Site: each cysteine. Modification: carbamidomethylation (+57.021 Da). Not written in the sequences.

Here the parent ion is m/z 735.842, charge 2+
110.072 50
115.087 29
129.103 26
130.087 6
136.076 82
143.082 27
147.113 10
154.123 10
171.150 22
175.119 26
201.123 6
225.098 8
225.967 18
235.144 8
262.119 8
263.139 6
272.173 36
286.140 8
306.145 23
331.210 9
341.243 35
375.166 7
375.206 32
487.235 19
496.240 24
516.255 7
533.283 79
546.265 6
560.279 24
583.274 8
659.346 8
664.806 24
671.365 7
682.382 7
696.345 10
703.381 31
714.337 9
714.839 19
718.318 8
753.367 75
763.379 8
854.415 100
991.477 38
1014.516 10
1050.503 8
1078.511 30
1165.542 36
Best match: [Carbamyl]-VYSSHTGYPGGFR (confidence 85%); else anything else (confidence 15%)
Monoisotopic mass: 1469.6688 Da
Explained intensity: 66%
Cleavages seen: 9 of 12
From protein: Large ribosomal subunit protein uL13m (Mrpl13, Q9D1P0)
Residues: 76-88
Residues the ladder does not order: P9-F12
Annotation: 175.119 -> y1 +R | 533.283 -> y5 | 696.345 -> y6 +Y | 753.367 -> y7 +G | 854.415 -> y8 +T | 991.477 -> y9 +H | 496.240 -> y9^2+ | 1078.511 -> y10 +S | 1165.542 -> y11 +S | 583.274 -> y11^2+ | 664.806 -> y12^2+ +Y | 143.082 -> b1 +[Carbamyl]-V | 306.145 -> b2 +Y | 718.318 -> b6 | 516.255 -> y5-NH3 | 487.235 -> y9-H2O^2+ | 375.166 -> b3-H2O | 115.087 -> a1 | 225.098 -> int. SH | 262.119 -> int. GGF | 110.072 -> H immonium | 136.076 -> Y immonium

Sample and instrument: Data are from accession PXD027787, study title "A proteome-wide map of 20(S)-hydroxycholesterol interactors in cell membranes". This one is from Mus musculus. Recorded for this sample: strain: NIH3T3; material: cell lysate; extract: biotinylated 20(S)-hydroxycholesterol probe pulldown. Cleaved with trypsin. Fragmentation | HCD.